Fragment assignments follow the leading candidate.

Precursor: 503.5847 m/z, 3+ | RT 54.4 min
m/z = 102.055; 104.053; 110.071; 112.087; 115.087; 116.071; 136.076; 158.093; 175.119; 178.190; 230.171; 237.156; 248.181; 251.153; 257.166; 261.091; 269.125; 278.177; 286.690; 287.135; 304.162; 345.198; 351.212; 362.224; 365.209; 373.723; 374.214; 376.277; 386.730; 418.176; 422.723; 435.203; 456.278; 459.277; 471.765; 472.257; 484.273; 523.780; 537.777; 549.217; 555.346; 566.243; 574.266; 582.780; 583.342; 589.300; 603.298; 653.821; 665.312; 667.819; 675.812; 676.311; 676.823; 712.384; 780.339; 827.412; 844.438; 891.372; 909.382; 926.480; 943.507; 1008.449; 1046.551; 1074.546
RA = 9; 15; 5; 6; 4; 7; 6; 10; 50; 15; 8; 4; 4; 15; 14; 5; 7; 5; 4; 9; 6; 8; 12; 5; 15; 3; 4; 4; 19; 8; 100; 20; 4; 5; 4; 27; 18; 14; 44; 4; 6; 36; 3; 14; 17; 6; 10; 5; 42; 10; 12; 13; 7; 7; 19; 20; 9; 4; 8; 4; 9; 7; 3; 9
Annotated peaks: 175.119 y1, 304.162 y2, 435.203 y3, 566.243 y4, 665.312 y5, 780.339 y6, 909.382 y7, 1008.449 y8, 582.780 y9^2, 345.198 b1, 251.153 b2^2, 365.209 b4^2, 844.438 b5, 422.723 b5^2, 943.507 b6, 472.257 b6^2, 1074.546 b7, 537.777 b7^2, 603.298 b8^2, 667.819 b9^2, 158.093 y1-NH3, 287.135 y2-NH3, 418.176 y3-NH3, 549.217 y4-NH3, 891.372 y7-H2O, 574.266 y9-NH3^2, 484.273 b2-NH3, 583.342 b3-NH3, 712.384 b4-NH3, 827.412 b5-NH3, 926.480 b6-NH3, 1046.551 a7, 261.091 internal-ME, 102.055 imm. E, 104.053 imm. M, 112.087 imm. R-NH3, 230.171 intact tag
Top hit: (tmt)-DRVEDVMMER
Probability: 99%
Mods: a TMT 6/10/11-plex tag on the N-terminus; Theoretical neutral mass: 1507.7326 Da; Error: -0.2 ppm; Matched intensity: 76%; Bonds covered: 9 of 9; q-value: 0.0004; From protein: Laminin subunit beta-1 (LAMB1, P07942); Measured neutral mass: 1507.732 Da

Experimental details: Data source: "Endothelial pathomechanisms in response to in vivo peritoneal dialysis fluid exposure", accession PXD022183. This sample is of Homo sapiens origin. The protease here was trypsin. Spectra were recorded on Q Exactive using HCD fragmentation.